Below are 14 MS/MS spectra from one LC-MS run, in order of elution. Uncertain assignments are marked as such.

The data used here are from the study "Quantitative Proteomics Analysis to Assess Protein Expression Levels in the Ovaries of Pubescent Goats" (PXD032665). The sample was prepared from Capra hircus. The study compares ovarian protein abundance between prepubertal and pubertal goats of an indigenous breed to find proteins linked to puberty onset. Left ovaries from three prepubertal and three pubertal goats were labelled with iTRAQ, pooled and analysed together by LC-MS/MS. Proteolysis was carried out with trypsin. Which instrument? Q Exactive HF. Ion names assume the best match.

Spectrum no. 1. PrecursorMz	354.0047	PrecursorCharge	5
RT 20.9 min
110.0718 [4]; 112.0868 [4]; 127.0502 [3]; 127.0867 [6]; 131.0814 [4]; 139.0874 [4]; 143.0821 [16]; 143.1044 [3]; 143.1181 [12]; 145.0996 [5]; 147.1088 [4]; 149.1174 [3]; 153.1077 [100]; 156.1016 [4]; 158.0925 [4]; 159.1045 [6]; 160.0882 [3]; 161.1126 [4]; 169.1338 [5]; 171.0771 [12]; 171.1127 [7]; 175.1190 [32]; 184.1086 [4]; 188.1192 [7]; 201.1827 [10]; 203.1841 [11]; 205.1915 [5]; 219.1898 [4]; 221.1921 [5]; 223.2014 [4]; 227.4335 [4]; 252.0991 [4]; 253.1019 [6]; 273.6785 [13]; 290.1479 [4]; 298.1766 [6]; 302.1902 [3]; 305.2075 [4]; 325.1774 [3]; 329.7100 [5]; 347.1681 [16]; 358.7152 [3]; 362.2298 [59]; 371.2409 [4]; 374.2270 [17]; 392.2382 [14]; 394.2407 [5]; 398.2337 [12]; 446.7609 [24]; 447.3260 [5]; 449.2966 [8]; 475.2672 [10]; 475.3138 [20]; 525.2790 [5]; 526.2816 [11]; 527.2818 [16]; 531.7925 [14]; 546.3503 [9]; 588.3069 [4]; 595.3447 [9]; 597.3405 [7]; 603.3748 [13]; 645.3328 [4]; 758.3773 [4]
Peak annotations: [(112.0868, "Imm-R-NH3"), (158.0925, "y1-NH3"), (175.1190, "y1"), (290.1479, "y2"), (298.1766, "y5+++"), (347.1681, "y3"), (362.2298, "b1"), (446.7609, "y5++"), (447.3260, "a2"), (475.2672, "y6++"), (475.3138, "b2"), (531.7925, "y7++"), (546.3503, "b3"), (603.3748, "b4")]
Putative peptide: [iTRAQ8plex]-GIAGTP[Oxidation]GP[Oxidation]K[iTRAQ8plex]GDR
How sure: 0.75
Alternative assignments: anything else (0.25)
Neutral mass: 1764.987 Da

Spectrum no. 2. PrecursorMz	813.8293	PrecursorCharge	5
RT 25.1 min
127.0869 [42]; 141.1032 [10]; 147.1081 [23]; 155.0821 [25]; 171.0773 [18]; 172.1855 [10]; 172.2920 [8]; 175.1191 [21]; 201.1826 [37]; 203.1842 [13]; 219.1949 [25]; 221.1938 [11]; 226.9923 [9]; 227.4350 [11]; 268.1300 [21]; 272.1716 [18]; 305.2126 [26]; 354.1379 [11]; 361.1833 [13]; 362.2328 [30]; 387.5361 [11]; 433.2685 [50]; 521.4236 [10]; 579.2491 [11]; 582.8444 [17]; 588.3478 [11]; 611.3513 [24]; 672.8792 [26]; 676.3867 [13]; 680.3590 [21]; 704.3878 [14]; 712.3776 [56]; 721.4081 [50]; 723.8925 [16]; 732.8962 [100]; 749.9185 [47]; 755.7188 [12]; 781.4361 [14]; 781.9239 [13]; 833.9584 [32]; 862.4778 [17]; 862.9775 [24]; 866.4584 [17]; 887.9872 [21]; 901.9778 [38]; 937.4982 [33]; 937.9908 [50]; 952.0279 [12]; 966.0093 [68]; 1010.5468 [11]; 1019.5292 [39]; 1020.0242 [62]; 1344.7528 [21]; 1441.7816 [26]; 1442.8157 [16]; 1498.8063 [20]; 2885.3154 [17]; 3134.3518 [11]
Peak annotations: [(127.0869, "int GP-CO"), (155.0821, "int GP"), (171.0773, "int P[Oxidation]G"), (175.1191, "y1"), (268.1300, "int GPP[Oxidation]"), (305.2126, "cleaved tag"), (361.1833, "y3"), (362.2328, "b1"), (433.2685, "b2"), (582.8444, "b6++"), (611.3513, "b7++"), (672.8792, "y10++"), (704.3878, "b9++"), (712.3776, "y20+++"), (721.4081, "y11++"), (723.8925, "b10-H2O++"), (732.8962, "b10++"), (749.9185, "y12++"), (781.4361, "b11++"), (833.9584, "y14++"), (862.4778, "y15++"), (862.9775, "y15++ 13C"), (866.4584, "b13++"), (901.9778, "b14++"), (937.4982, "b15++"), (966.0093, "b16++"), (1019.5292, "y19++"), (1020.0242, "y19++ 13C"), (1344.7528, "y10"), (1498.8063, "y12")]
Putative peptide: [iTRAQ8plex]-GAP[Oxidation]GEK[iTRAQ8plex]GEGGPP[Oxidation]GAAGPP[Oxidation]GGSGPAGPP[Oxidation]GPQGVK[iTRAQ8plex]GER
How sure: 0.65
Alternative assignments: anything else (0.35)
Neutral mass: 4064.110 Da

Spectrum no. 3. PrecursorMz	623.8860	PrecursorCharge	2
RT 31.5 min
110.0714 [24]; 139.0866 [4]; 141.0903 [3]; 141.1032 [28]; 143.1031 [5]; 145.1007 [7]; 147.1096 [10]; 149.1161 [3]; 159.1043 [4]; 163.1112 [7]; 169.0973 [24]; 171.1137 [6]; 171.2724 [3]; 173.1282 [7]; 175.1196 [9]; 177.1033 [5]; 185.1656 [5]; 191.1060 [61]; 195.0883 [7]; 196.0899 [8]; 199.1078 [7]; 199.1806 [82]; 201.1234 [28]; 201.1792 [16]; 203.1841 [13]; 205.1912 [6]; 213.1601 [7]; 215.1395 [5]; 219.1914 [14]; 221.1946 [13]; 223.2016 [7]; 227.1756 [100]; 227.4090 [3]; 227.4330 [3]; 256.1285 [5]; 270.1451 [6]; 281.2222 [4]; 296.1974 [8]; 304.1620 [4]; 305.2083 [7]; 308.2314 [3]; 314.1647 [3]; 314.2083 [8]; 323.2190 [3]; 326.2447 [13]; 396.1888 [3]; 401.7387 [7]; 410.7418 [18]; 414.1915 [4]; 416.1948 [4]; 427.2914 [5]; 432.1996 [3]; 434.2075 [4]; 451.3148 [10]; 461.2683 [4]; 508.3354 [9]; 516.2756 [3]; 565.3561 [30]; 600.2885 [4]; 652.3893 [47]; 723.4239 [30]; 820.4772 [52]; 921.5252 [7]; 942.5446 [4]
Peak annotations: [(169.0973, "int PA"), (171.1137, "int TP-CO"), (173.1282, "int VT-CO"), (185.1656, "int LV-CO"), (199.1078, "int TP"), (199.1806, "a2"), (201.1234, "int VT"), (213.1601, "int LV"), (227.1756, "b2"), (256.1285, "int PAS"), (270.1451, "int TPA"), (305.2083, "cleaved tag"), (308.2314, "b3-H2O"), (326.2447, "b3"), (401.7387, "y6-H2O++"), (410.7418, "y6++"), (427.2914, "b4"), (451.3148, "y1"), (461.2683, "y7++"), (508.3354, "y2"), (565.3561, "y3"), (652.3893, "y4"), (723.4239, "y5"), (820.4772, "y6"), (921.5252, "y7")]
Putative peptide: LLVTPASGGK[iTRAQ8plex]
How sure: 0.99
Neutral mass: 1245.757 Da
Residues whose order the peaks leave open: none

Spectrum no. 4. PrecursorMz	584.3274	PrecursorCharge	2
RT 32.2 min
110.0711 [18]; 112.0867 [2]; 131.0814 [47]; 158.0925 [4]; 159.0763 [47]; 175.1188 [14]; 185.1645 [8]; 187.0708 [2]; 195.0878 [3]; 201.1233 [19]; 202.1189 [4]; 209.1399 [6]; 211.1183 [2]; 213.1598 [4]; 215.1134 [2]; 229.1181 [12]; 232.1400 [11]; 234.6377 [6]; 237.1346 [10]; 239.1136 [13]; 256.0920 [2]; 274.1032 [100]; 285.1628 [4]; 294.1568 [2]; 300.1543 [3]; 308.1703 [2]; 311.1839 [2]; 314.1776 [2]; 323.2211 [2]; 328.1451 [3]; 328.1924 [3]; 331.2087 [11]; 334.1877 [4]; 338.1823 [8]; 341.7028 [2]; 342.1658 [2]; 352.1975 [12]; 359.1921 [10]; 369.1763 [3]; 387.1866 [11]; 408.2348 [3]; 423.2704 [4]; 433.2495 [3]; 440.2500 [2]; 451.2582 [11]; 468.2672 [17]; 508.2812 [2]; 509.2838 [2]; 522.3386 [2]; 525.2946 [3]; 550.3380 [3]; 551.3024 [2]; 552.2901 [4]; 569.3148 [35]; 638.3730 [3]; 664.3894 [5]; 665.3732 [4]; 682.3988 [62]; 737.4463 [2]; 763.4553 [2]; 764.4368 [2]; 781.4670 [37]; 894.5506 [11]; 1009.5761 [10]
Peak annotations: [(110.0711, "Imm-H"), (112.0867, "Imm-R-NH3"), (131.0814, "a2"), (158.0925, "y1-NH3"), (159.0763, "b2"), (175.1188, "y1"), (185.1645, "int LV-CO"), (187.0708, "int AD"), (201.1233, "int DL-CO"), (209.1399, "int HV-CO"), (211.1183, "int TH-CO"), (213.1598, "int LV"), (215.1134, "y2-NH3"), (229.1181, "int DL"), (232.1400, "y2"), (237.1346, "int HV"), (239.1136, "int TH"), (256.0920, "b3-H2O"), (274.1032, "b3"), (285.1628, "y5++"), (294.1568, "int HVG"), (300.1543, "int ADL"), (331.2087, "y3"), (334.1877, "int LTH-H2O"), (338.1823, "int THV"), (341.7028, "y6++"), (352.1975, "int LTH"), (359.1921, "a4"), (369.1763, "b4-H2O"), (387.1866, "b4"), (468.2672, "y4"), (551.3024, "y5-H2O"), (552.2901, "y5-NH3"), (569.3148, "y5"), (664.3894, "y6-H2O"), (665.3732, "y6-NH3"), (682.3988, "y6"), (763.4553, "y7-H2O"), (764.4368, "y7-NH3"), (781.4670, "y7"), (894.5506, "y8"), (1009.5761, "y9")]
Putative peptide: SADLVLTHVGR
How sure: 0.99
Neutral mass: 1166.640 Da
Residues whose order the peaks leave open: S1-A2

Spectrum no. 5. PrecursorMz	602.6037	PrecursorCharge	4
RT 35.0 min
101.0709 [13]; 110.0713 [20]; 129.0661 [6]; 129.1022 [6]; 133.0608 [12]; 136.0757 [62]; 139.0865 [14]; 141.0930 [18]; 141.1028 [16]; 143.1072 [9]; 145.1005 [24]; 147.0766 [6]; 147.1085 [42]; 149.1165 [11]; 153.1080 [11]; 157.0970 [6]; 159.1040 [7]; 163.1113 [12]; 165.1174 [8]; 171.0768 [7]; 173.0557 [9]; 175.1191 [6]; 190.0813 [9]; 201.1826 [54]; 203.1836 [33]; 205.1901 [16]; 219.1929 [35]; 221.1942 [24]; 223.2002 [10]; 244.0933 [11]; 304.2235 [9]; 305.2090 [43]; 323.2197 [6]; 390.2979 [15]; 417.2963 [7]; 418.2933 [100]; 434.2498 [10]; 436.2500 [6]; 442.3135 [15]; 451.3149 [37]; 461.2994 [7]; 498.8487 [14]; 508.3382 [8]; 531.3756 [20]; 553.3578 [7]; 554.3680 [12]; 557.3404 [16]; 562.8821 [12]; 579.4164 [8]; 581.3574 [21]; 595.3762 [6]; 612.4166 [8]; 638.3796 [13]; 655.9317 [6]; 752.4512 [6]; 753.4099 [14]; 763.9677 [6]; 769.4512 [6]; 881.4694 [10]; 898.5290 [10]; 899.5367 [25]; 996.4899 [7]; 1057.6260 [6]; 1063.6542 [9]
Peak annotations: [(101.0709, "Imm-Q"), (136.0757, "Imm-Y"), (305.2090, "cleaved tag"), (390.2979, "a1"), (418.2933, "b1"), (442.3135, "y2++"), (451.3149, "y1"), (498.8487, "y3++"), (553.3578, "a2"), (554.3680, "y4-NH3++"), (562.8821, "y4++"), (581.3574, "b2"), (612.4166, "y5++"), (638.3796, "b3"), (655.9317, "y6++"), (753.4099, "b4"), (763.9677, "y8++"), (881.4694, "b5"), (996.4899, "b6")]
Putative peptide: [iTRAQ8plex]-IYGN[Deamidated]QDTSVQLK[iTRAQ8plex]K[iTRAQ8plex]
How sure: 0.98
Neutral mass: 2406.386 Da
Residues whose order the peaks leave open: none

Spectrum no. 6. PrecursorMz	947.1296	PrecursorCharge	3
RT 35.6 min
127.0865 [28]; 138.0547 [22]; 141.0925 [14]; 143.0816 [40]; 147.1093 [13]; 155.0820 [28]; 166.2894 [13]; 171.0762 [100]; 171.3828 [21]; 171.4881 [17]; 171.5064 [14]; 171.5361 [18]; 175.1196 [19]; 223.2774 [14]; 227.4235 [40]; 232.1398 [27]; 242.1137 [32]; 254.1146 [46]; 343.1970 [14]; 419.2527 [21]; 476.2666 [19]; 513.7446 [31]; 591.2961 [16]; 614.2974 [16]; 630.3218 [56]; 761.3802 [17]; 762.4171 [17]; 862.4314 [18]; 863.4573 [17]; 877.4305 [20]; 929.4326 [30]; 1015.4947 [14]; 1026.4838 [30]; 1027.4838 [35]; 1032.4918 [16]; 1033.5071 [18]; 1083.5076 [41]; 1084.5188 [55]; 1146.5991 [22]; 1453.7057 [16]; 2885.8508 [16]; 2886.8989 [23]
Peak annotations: [(175.1196, "y1"), (232.1398, "y2"), (242.1137, "int P[Oxidation]GA"), (419.2527, "b1"), (513.7446, "y10++"), (630.3218, "y6"), (761.3802, "b5"), (862.4314, "b6"), (929.4326, "y9"), (1015.4947, "b8-NH3"), (1026.4838, "y10"), (1027.4838, "y10 13C"), (1032.4918, "b8"), (1083.5076, "y11"), (1453.7057, "y15")]
Putative peptide: [iTRAQ8plex]-NGPMGTP[Oxidation]GIP[Oxidation]GAP[Oxidation]GTVGPP[Oxidation]GEP[Oxidation]GVEGR
How sure: 0.40
Alternative assignments: anything else (0.60)
Neutral mass: 2838.367 Da

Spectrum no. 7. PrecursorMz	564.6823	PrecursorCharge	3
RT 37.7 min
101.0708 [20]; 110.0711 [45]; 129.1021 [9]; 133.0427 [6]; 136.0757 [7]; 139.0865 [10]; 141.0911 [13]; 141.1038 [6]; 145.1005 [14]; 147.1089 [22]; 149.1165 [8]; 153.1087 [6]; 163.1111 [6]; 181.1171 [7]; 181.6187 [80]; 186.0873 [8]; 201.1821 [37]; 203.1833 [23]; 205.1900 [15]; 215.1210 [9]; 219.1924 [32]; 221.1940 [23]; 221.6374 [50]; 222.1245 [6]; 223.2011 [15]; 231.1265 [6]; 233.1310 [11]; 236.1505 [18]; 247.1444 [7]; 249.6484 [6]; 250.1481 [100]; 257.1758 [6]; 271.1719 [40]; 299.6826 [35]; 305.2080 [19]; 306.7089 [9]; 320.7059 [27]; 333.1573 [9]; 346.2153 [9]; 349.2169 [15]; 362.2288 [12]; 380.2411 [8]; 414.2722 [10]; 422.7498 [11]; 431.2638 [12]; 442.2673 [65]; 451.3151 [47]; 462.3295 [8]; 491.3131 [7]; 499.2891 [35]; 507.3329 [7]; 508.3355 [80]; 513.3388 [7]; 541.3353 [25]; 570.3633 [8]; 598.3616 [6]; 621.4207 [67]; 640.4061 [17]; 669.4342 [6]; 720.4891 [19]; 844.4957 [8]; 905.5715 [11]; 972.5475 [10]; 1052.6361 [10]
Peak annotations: no ion series assigned
Putative peptide: no reliable match
Neutral mass: 1691.025 Da

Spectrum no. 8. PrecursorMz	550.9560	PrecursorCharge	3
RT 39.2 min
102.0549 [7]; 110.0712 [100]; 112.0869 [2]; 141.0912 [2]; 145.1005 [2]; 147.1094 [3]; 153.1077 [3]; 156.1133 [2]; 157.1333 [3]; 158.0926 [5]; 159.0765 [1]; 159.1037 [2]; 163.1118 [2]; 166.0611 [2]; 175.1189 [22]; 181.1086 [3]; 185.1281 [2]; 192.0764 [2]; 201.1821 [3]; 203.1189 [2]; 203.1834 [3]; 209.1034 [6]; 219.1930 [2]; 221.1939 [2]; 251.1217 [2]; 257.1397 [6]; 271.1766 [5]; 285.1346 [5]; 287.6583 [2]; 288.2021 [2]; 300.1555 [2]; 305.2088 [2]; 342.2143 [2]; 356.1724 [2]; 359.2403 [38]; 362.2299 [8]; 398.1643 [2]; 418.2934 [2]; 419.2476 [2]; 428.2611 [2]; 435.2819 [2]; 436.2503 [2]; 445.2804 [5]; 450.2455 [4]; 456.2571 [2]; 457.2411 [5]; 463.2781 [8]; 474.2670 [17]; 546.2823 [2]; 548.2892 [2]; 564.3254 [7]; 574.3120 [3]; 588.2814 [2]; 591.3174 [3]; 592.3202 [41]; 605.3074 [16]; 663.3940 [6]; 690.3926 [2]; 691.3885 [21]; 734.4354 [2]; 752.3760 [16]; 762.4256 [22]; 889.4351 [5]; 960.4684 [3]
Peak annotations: [(102.0549, "Imm-E"), (110.0712, "Imm-H"), (112.0869, "Imm-R-NH3"), (157.1333, "int AL-CO"), (158.0926, "y1-NH3"), (175.1189, "y1"), (181.1086, "int AH-CO"), (185.1281, "int AL"), (209.1034, "int AH"), (257.1397, "int HF-CO"), (271.1766, "y2-NH3"), (285.1346, "int HF"), (288.2021, "y2"), (300.1555, "int EVA"), (305.2088, "cleaved tag"), (342.2143, "y3-NH3"), (356.1724, "int AHF"), (359.2403, "y3"), (362.2299, "b1"), (435.2819, "a2"), (450.2455, "b6++"), (456.2571, "y4-H2O"), (457.2411, "y4-NH3"), (463.2781, "b2"), (474.2670, "y4"), (564.3254, "a3"), (574.3120, "b3-H2O"), (588.2814, "y5-NH3"), (592.3202, "b3"), (605.3074, "y5"), (663.3940, "a4"), (691.3885, "b4"), (734.4354, "a5"), (752.3760, "y6"), (762.4256, "b5"), (889.4351, "y7"), (960.4684, "y8")]
Putative peptide: [iTRAQ8plex]-GTEVAHFMN[Deamidated]ALR
How sure: 0.99
Neutral mass: 1649.846 Da
Residues whose order the peaks leave open: none

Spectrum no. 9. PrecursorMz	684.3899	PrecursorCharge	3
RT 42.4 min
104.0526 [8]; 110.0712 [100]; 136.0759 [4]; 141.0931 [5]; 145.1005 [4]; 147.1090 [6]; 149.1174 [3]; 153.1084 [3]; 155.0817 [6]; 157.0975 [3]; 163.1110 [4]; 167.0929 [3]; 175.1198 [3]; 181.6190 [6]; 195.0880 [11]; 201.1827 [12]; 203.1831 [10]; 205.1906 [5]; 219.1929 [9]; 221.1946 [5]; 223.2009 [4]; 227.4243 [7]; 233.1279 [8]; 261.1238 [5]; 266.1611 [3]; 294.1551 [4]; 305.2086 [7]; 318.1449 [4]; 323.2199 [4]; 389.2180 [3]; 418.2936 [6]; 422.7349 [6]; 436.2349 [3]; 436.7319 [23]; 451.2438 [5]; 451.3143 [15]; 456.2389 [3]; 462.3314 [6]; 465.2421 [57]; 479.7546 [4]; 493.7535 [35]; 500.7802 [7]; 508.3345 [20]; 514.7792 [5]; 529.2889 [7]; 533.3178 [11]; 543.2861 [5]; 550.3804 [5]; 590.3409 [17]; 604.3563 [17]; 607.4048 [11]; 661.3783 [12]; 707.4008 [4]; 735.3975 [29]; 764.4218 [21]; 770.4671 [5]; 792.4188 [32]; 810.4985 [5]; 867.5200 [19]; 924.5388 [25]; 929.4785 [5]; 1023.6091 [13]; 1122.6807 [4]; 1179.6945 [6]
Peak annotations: no ion series assigned
Putative peptide: no peptide assigned
Neutral mass: 2050.148 Da

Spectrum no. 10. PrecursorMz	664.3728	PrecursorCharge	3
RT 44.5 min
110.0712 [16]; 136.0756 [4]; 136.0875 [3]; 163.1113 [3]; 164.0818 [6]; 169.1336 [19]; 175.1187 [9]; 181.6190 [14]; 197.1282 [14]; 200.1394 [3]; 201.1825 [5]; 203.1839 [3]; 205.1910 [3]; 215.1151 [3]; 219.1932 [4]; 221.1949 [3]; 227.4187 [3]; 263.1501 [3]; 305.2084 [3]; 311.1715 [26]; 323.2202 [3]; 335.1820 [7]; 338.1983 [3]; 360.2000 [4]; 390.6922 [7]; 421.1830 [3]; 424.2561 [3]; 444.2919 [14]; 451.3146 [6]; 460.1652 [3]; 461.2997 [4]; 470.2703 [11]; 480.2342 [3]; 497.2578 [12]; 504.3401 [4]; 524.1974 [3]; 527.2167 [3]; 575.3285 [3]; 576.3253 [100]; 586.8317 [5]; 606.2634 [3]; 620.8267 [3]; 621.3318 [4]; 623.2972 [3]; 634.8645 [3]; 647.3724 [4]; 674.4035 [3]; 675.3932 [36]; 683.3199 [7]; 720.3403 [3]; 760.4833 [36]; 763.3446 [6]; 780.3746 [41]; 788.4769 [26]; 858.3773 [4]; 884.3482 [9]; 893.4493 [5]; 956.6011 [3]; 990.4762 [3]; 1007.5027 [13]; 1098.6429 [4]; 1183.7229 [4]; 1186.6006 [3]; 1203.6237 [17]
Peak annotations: [(110.0712, "Imm-H"), (169.1336, "int PV-CO"), (175.1187, "y1"), (197.1282, "int PV"), (311.1715, "int PVN"), (360.2000, "y3"), (390.6922, "y7++"), (421.1830, "int PGEH"), (424.2561, "int IPVN"), (480.2342, "y4-NH3"), (497.2578, "y4"), (576.3253, "b2"), (606.2634, "int PGEHGQ"), (675.3932, "b3"), (683.3199, "y6"), (760.4833, "a4"), (763.3446, "y7-NH3"), (780.3746, "y7"), (788.4769, "b4"), (893.4493, "y8"), (990.4762, "y9-NH3"), (1007.5027, "y9"), (1098.6429, "b7"), (1186.6006, "y11-NH3"), (1203.6237, "y11")]
Putative peptide: [iTRAQ8plex]-VD[Carbamidomethyl]VIPVNLPGEHGQR
How sure: 0.60
Alternative assignments: anything else (0.40)
Neutral mass: 1990.097 Da

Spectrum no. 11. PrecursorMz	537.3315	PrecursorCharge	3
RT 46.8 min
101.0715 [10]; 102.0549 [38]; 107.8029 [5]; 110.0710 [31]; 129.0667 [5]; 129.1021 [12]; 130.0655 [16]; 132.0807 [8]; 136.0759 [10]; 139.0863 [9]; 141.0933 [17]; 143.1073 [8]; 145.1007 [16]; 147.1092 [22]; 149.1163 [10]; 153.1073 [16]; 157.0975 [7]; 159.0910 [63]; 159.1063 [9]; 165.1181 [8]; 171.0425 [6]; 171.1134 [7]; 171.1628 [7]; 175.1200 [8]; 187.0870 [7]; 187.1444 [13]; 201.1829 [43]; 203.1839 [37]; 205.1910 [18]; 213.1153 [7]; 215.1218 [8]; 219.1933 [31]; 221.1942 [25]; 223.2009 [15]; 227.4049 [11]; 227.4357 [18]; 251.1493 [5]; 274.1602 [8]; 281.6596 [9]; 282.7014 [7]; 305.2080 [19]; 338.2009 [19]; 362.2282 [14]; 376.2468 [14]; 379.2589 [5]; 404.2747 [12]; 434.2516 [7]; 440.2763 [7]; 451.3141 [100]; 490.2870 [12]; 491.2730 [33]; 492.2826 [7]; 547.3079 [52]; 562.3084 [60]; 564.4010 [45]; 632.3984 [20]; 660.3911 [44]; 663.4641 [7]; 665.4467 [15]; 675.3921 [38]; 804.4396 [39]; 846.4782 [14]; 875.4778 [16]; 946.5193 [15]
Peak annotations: [(102.0549, "Imm-E"), (282.7014, "y2++"), (305.2080, "cleaved tag"), (376.2468, "b1"), (451.3141, "y1"), (491.2730, "b2"), (562.3084, "b3"), (564.4010, "y2"), (663.4641, "y3"), (675.3921, "b4"), (804.4396, "b5"), (875.4778, "b6"), (946.5193, "b7")]
Putative peptide: [iTRAQ8plex]-ADALEAAVLK[iTRAQ8plex] at M+1
How sure: 0.99
Neutral mass: 1608.973 Da (M+1 peak)
Residues whose order the peaks leave open: none

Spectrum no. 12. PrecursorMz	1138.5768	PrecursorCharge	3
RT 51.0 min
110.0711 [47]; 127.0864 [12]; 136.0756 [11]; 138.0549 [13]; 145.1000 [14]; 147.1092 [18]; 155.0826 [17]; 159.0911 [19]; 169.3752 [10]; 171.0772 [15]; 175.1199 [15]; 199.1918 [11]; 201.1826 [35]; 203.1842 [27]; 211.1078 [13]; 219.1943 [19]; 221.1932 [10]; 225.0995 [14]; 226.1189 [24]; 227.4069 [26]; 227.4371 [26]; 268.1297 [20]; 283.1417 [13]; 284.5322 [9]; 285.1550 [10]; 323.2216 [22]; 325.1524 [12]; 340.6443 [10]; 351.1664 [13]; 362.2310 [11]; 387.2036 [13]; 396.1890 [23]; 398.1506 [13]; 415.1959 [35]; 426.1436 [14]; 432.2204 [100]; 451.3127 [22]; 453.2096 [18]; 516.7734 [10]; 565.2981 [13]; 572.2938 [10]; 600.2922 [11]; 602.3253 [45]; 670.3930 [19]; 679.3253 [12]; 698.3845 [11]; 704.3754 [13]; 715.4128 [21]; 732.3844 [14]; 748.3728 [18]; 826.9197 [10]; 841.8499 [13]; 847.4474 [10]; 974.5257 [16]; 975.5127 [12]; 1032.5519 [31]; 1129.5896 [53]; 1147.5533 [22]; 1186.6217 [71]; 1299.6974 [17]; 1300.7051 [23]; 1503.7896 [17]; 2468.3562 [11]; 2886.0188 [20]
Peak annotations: [(175.1199, "y1"), (226.1189, "int AGP"), (268.1297, "int GPP[Oxidation]"), (283.1417, "int GPQ"), (325.1524, "int GPP[Oxidation]G"), (362.2310, "b1"), (396.1890, "int P[Oxidation]GPQ"), (415.1959, "y4-NH3"), (432.2204, "y4"), (453.2096, "int P[Oxidation]GPQG"), (516.7734, "y10++"), (565.2981, "y11++"), (602.3253, "y6"), (698.3845, "y7-NH3"), (715.4128, "y7"), (748.3728, "b5"), (1032.5519, "y10"), (1129.5896, "y11"), (1147.5533, "b10"), (1186.6217, "y12"), (1299.6974, "y13"), (1300.7051, "y13 13C"), (1503.7896, "y15")]
Putative peptide: [iTRAQ8plex]-GP[Oxidation]SGEP[Oxidation]GTAGPP[Oxidation]GTP[Oxidation]GPQGFLGPP[Oxidation]GFLGLP[Oxidation]GSR
How sure: 0.30
Alternative assignments: anything else (0.70)
Neutral mass: 3412.709 Da

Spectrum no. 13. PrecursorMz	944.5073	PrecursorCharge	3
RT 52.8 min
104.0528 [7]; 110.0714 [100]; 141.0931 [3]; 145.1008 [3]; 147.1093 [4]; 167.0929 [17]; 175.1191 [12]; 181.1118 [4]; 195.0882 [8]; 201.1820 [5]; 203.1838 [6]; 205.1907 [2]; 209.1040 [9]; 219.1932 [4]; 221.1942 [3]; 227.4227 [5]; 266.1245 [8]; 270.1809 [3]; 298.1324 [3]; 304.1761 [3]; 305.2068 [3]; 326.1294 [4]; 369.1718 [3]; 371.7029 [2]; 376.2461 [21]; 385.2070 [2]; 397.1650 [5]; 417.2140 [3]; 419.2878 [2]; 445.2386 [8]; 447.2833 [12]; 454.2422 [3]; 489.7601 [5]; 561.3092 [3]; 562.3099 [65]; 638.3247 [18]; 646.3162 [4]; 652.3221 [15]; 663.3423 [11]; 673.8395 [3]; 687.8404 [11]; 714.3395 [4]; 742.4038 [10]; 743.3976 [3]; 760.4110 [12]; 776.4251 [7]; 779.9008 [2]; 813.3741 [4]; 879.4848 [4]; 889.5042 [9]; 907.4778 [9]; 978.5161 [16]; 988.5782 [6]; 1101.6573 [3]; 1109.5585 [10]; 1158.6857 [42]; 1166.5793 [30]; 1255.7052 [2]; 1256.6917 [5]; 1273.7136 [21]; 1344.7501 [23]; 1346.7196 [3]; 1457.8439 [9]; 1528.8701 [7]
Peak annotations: [(104.0528, "Imm-M"), (110.0714, "Imm-H"), (167.0929, "int GH-CO"), (175.1191, "y1"), (181.1118, "y3++"), (195.0882, "int GH"), (209.1040, "int HA"), (266.1245, "int GHA"), (270.1809, "int GLV"), (326.1294, "int MGH"), (376.2461, "b1"), (385.2070, "int N[Deamidated]GLV"), (397.1650, "int AMGH"), (417.2140, "int PTFA"), (419.2878, "a2"), (447.2833, "b2"), (562.3099, "b3"), (646.3162, "y7-NH3"), (652.3221, "b10++"), (663.3423, "y7"), (687.8404, "b11++"), (742.4038, "b5-H2O"), (760.4110, "b5"), (776.4251, "y8"), (779.9008, "b13++"), (879.4848, "a6"), (889.5042, "y9"), (907.4778, "b6"), (978.5161, "b7"), (988.5782, "y10"), (1101.6573, "y11"), (1109.5585, "b8"), (1158.6857, "y12"), (1166.5793, "b9"), (1255.7052, "y13-H2O"), (1256.6917, "y13-NH3"), (1273.7136, "y13"), (1344.7501, "y14"), (1457.8439, "y15"), (1528.8701, "y16")]
Putative peptide: [iTRAQ8plex]-AADPTFAMGHAIAN[Deamidated]GLVLIGTGSSVR
How sure: 0.99
Neutral mass: 2830.500 Da
Residues whose order the peaks leave open: P4-T5, G20-S23, S24-V25

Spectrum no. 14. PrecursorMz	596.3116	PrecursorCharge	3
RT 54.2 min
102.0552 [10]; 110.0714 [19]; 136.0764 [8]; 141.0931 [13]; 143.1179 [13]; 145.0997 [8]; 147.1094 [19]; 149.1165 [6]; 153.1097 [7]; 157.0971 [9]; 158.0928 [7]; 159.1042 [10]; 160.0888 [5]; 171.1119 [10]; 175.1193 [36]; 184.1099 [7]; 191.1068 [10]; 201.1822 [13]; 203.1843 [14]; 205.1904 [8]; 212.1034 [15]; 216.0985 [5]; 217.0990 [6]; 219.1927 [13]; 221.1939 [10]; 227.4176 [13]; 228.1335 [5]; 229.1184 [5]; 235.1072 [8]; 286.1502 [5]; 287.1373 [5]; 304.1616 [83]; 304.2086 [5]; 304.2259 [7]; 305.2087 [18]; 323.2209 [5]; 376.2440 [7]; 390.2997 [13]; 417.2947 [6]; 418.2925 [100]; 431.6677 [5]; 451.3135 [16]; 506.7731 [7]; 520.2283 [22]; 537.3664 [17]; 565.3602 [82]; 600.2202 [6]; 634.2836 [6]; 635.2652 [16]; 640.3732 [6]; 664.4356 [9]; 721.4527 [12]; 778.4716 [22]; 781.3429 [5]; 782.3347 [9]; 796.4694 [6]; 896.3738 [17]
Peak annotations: [(102.0552, "Imm-E"), (143.1179, "int GL-CO"), (157.0971, "int VG"), (158.0928, "y1-NH3"), (171.1119, "int GL"), (175.1193, "y1"), (228.1335, "int LN"), (286.1502, "y2-H2O"), (287.1373, "y2-NH3"), (304.1616, "y2"), (390.2997, "a1"), (418.2925, "b1"), (520.2283, "y4"), (537.3664, "a2"), (565.3602, "b2"), (635.2652, "y5"), (664.4356, "b3"), (721.4527, "b4"), (778.4716, "b5"), (782.3347, "y6"), (896.3738, "y7")]
Putative peptide: [iTRAQ8plex]-LFVGGLNFN[Deamidated]TDER
How sure: 0.90
Alternative assignments: [iTRAQ8plex]-LFVGGLN[Deamidated]FNTDER (0.10)
The site of the modification is ambiguous.
Neutral mass: 1785.913 Da
Residues whose order the peaks leave open: T10-D11